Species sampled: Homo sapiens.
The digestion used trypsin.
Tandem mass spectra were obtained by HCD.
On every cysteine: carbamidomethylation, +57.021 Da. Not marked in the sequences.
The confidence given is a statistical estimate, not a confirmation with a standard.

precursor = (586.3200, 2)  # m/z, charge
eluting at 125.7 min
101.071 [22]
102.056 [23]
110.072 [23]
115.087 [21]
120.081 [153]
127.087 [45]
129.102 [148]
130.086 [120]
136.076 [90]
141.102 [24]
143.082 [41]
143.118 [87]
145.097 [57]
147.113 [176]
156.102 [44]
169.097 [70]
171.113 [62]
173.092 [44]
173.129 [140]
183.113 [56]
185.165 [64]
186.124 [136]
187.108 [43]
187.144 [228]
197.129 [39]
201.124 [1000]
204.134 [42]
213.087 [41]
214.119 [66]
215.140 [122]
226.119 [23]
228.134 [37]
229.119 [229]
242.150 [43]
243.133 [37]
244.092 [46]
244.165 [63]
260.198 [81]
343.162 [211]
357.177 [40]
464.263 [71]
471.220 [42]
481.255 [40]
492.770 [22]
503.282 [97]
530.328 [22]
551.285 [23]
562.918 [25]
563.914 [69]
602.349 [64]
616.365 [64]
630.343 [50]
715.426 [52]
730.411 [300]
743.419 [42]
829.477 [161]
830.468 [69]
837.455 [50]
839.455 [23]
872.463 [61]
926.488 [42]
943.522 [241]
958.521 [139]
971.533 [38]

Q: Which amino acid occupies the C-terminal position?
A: Lysine [K].

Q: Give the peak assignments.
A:
y1	147.113
y2	260.198
y4	503.282
y5	616.365
y6	730.411
y7	829.477
y8	943.522
b2	229.119
b3	343.162
y1-H2O	129.102
y1-NH3	130.086
y8-NH3	926.488
a2	201.124
internal NV-CO	186.124
internal NV	214.119
internal EL-CO	215.140
internal IN	228.134
internal EL	243.133
internal NE	244.092
internal INE	357.177
internal NINE	471.220
Imm-E	102.056

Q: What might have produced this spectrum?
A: DINVNINELK - near certain, 99%

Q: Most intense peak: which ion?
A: At m/z 201.124 the ion is a2, which denotes the first 2 residues (DI), charge 1+, minus CO.

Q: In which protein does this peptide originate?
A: Rho guanine nucleotide exchange factor 38 (ARHGEF38, Q9NXL2), residues 277 to 286.

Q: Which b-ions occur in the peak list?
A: b2 and b3.